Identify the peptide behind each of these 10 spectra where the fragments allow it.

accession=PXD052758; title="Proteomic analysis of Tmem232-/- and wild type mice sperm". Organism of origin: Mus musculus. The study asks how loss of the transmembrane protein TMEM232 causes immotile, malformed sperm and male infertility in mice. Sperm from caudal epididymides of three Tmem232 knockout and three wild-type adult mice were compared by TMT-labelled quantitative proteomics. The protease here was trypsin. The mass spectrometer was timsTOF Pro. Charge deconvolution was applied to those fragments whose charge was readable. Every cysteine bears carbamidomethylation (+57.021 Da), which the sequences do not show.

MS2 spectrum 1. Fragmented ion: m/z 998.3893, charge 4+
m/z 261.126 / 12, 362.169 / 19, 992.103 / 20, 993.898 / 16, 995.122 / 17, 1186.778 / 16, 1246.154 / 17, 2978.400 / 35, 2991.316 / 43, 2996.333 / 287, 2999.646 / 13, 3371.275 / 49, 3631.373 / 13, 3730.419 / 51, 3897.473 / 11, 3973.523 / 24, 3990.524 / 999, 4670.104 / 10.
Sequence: PYTAGEPCASCPDHCEDGLCTNSCGHEDKYTNCK [60%] or anything else [40%]
Fragment matches: 261.126 (b2), 362.169 (b3), 993.898 (y16²⁺), 1186.778 (y30³⁺), 3730.419 (y32), 3990.524 (precursor)

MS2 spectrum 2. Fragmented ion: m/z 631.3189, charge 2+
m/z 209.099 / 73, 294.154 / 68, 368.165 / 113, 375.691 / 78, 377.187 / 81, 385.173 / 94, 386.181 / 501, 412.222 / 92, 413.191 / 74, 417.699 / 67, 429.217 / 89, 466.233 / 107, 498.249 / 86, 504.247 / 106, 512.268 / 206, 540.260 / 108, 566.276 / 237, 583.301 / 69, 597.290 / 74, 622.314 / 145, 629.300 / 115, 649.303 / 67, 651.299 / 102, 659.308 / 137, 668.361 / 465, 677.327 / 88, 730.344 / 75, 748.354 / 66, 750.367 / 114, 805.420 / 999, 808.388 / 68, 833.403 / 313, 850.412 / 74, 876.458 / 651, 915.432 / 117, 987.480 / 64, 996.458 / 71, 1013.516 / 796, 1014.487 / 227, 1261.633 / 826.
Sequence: TFHAHGVTYTK [99%]
Chemical formula: C58H84N16O16
Protein: Ceruloplasmin (Cp, Q61147)
Location: 118-128
Peptide ends: one end was not made by the enzyme
Fragment matches: 294.154 (int HGV), 375.691 (b7²⁺), 386.181 (b3), 512.268 (y4), 622.314 (precursor-H2O²⁺), 651.299 (b6), 668.361 (y6), 750.367 (b7), 805.420 (y7), 833.403 (b8-H2O), 876.458 (y8), 996.458 (b9-H2O), 1013.516 (y9), 1014.487 (b9), 1261.633 (precursor)

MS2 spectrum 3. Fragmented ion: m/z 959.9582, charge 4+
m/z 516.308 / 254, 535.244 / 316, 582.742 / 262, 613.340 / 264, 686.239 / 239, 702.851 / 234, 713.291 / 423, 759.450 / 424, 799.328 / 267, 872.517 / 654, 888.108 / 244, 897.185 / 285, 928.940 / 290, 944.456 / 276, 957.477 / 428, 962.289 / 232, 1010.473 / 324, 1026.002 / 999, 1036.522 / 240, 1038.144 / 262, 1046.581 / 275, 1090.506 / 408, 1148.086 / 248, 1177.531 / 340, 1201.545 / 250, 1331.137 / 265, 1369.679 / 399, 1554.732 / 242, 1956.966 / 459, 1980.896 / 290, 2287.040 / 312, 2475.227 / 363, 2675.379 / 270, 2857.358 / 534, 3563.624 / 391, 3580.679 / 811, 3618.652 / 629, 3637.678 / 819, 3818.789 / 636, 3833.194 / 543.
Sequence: SLGPNTCSSN(deam)GSSLYFIHGPNLYCYSSIDKLNAAK [30%] or SLGPNTCSSNGSSLYFIHGPNLYCYSSIDKLNAAK picked at isotope +1 [20%] or SLGPN(deam)TCSSNGSSLYFIHGPNLYCYSSIDKLNAAK [10%] or anything else [40%]
Fragment matches (first sequence): 516.308 (y5), 713.291 (b7-NH3), 759.450 (y7), 799.328 (b8-H2O), 872.517 (y8), 957.477 (y17²⁺), 1026.002 (y18²⁺), 1046.581 (y10), 1369.679 (y12), 1980.896 (b19), 2287.040 (b22-H2O), 3618.652 (y33-H2O)

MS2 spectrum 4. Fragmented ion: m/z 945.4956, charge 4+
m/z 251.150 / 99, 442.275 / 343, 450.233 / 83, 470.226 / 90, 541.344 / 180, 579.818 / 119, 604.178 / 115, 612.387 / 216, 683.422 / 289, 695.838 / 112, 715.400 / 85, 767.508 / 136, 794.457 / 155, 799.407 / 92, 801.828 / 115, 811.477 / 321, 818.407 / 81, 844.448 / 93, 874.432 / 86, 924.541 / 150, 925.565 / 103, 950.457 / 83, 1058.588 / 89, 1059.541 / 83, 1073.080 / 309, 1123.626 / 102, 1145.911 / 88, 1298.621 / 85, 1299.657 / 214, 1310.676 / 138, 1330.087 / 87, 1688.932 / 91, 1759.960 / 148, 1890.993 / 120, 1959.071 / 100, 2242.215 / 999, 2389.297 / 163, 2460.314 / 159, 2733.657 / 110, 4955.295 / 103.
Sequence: LHPAPEATVAATCAFPSVQAAVDSTVQILQAAVPVAR with a sodium ion in place of a proton (+21.982 Da) (unlocalised) [40%] or anything else [60%]
Fragment matches: 251.150 (b2), 442.275 (y4), 541.344 (y5), 612.387 (y6), 683.422 (y7), 695.838 (b14²⁺), 794.457 (y8-NH3), 799.407 (b8-H2O), 811.477 (y8), 1073.080 (y21²⁺), 1298.621 (b26-H2O²⁺), 1310.676 (y25²⁺), 1688.932 (y16), 1759.960 (y17), 1959.071 (y19), 2242.215 (y22), 2389.297 (y23), 2460.314 (y24)

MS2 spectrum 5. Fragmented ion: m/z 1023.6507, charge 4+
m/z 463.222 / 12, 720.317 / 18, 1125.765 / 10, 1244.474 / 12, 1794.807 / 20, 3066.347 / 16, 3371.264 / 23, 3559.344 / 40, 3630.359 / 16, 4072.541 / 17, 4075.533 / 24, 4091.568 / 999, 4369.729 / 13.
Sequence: TPYTAGEPCASCPDHCEDGLCTNSCGHEDKYTNCK [60%] or anything else [40%]
Fragment matches: 463.222 (b4), 720.317 (b7), 4091.568 (precursor)

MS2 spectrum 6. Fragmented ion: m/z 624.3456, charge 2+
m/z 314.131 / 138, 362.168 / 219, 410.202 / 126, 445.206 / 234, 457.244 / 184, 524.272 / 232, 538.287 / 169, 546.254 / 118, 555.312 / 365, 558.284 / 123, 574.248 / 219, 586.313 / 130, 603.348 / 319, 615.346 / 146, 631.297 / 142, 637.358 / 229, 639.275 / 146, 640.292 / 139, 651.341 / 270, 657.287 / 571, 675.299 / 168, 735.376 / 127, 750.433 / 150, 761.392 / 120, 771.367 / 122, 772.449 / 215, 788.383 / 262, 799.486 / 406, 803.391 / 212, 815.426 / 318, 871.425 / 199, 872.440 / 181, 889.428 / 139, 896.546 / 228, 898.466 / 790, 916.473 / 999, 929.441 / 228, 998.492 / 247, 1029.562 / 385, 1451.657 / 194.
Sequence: LKPDTPYTITV [80%] or anything else [20%]
Fragment matches: 362.168 (int TPY), 538.287 (b5-NH3), 555.312 (b5), 574.248 (int PDTPY), 615.346 (precursor-H2O²⁺), 675.299 (int PDTPYT), 815.426 (b7), 898.466 (b8-H2O), 916.473 (b8), 1029.562 (b9)

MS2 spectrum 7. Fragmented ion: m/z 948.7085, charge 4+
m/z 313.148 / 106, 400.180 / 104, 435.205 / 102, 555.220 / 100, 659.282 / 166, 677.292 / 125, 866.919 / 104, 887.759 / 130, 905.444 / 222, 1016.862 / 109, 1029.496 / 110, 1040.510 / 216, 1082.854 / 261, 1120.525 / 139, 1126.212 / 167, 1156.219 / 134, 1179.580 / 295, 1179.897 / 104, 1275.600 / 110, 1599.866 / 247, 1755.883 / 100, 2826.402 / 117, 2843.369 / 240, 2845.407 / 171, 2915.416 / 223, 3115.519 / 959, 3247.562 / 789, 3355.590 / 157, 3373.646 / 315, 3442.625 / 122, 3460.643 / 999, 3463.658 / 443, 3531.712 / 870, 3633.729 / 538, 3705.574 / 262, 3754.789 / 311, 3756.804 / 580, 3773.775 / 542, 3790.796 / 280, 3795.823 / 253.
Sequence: GTTASQMAQALALDKCSGN(deam)GGGDVHQGFQSLLTEVNK [35%] or GTTASQMAQALALDKCSGNGGGDVHQGFQSLLTEVN(deam)K [5%] or anything else [60%]
Same sequence; the site is what is uncertain.
Fragment matches (first sequence): 313.148 (b4-H2O), 400.180 (b5-H2O), 659.282 (b7-H2O), 677.292 (b7), 887.759 (y25³⁺), 1029.496 (y20²⁺), 1082.854 (y31³⁺), 1599.866 (y14), 2845.407 (y27), 3115.519 (y30), 3531.712 (b35), 3633.729 (y35)

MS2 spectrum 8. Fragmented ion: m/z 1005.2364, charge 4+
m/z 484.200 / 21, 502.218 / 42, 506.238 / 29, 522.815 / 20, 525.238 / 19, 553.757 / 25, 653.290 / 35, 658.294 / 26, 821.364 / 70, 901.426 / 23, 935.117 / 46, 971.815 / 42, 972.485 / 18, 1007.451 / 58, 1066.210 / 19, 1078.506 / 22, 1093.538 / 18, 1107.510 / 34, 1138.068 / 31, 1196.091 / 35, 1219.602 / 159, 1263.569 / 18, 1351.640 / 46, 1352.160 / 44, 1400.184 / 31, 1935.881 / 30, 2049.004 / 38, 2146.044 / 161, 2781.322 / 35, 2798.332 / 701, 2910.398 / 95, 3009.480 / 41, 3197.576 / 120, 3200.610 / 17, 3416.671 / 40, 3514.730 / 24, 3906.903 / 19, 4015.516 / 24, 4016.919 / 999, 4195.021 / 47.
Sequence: LDGSEVGYWVLPPSQDQ(deam)PLVEANHLLHESDTDKDGR [65%] or LDGSEVGYWVLPPSQ(deam)DQPLVEANHLLHESDTDKDGR [15%] or LDGSEVGYWVLPPSQDQPLVEANHLLHESDTDKDGR picked at isotope +1 [5%] or anything else [15%]
Protein: Reticulocalbin-3 (Rcn3, Q8BH97)
Location: 261-296
Fragment matches (first sequence): 484.200 (b5-H2O), 502.218 (b5), 506.238 (int VGYW), 658.294 (b7), 821.364 (b8), 901.426 (y24³⁺), 1007.451 (b9), 1138.068 (y20²⁺), 1219.602 (b11), 1351.640 (y24²⁺), 1400.184 (y25²⁺), 1935.881 (y17), 2049.004 (y18), 2146.044 (y19), 2781.322 (y25-H2O), 3197.576 (y28)

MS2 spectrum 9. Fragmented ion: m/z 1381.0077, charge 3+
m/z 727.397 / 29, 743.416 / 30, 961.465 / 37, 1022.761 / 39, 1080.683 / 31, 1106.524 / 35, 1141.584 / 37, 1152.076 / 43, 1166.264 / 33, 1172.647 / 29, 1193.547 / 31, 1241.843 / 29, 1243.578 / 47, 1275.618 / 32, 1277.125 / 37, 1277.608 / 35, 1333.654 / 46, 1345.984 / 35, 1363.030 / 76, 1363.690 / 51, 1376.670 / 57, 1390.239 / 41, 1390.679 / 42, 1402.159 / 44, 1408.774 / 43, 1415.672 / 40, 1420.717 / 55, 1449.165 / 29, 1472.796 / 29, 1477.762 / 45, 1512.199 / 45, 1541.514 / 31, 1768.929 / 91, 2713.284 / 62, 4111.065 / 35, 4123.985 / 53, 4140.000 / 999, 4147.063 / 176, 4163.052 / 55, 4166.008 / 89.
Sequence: IADISQVYTQNAEMRPLGCCMILIGIDEEQGPQVYK picked at isotope +1 [50%] or anything else [50%]
Fragment matches: 727.397 (b7), 1415.672 (b13-H2O), 4140.000 (precursor)

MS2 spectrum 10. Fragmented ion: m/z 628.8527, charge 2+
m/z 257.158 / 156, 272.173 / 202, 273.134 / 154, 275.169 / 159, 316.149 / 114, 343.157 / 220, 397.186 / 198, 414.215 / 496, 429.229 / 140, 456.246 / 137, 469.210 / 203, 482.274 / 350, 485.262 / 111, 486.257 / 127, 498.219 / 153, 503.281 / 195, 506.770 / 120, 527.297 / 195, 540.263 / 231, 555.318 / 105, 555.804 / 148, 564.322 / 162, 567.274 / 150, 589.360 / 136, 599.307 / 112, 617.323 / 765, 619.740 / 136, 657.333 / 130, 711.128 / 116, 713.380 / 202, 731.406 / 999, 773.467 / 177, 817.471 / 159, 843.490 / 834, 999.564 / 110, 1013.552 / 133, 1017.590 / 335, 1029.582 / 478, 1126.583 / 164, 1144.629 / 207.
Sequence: LNWLLNDLQK [99%]
Chemical formula: C58H93N15O16
Peptide ends: one end was not made by the enzyme
Fragment matches: 257.158 (y2-H2O), 275.169 (y2), 397.186 (b3-NH3), 414.215 (b3), 456.246 (int LLND), 486.257 (y4-NH3), 503.281 (y4), 506.770 (y8-NH3²⁺), 527.297 (b4), 599.307 (y5-H2O), 617.323 (y5), 713.380 (y6-NH3), 843.490 (y7), 1029.582 (y8), 1126.583 (y9-NH3)